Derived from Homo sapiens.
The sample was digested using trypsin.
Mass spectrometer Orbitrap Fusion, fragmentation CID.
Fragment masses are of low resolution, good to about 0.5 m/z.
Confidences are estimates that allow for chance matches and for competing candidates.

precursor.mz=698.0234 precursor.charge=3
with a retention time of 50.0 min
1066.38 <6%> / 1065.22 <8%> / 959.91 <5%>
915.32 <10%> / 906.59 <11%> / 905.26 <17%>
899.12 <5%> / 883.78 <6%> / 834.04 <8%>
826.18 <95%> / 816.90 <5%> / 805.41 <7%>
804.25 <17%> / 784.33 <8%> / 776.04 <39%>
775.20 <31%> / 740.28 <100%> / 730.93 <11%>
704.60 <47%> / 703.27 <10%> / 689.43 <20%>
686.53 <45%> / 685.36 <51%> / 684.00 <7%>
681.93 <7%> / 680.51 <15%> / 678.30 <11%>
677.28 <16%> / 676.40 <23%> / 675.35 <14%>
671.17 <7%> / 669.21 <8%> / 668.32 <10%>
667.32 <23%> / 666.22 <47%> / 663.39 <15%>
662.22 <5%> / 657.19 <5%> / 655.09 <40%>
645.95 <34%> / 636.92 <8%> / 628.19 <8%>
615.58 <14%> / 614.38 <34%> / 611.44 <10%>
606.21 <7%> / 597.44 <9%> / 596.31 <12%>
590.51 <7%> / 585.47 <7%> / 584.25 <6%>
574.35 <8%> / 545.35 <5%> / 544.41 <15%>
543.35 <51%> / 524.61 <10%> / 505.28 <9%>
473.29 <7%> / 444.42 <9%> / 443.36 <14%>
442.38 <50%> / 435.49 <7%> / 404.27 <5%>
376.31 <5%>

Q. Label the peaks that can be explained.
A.
| m/z | ion |
|---|---|
| 442.38 | y4 |
| 543.35 | y5 +T |
| 614.38 | y6 +A |
| 685.36 | y7 +A |
| 784.33 | y8 +V |
| 473.29 | b3 +[TMT6plex]-ATA |
| 574.35 | b4 +T |
| 703.27 | b5 +E |
| 804.25 | b6 +T |
| 655.09 | b10++ |
| 704.60 | b11++ +V |
| 740.28 | b12++ +A |
| 775.20 | b13++ +A |
| 826.18 | b14++ +T |
| 596.31 | y6-H2O |
| 645.95 | b10-H2O++ |
| 730.93 | b12-H2O++ |
| 816.90 | b14-H2O++ |
| 675.35 | a5 |
| 443.36 | y4 iso1 |
| 544.41 | y5 iso1 |
| 805.41 | b6 iso1 |

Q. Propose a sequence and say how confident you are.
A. [TMT6plex]-ATATETTC[Carbamidomethyl]QDVAATPVAR (prob. 99%)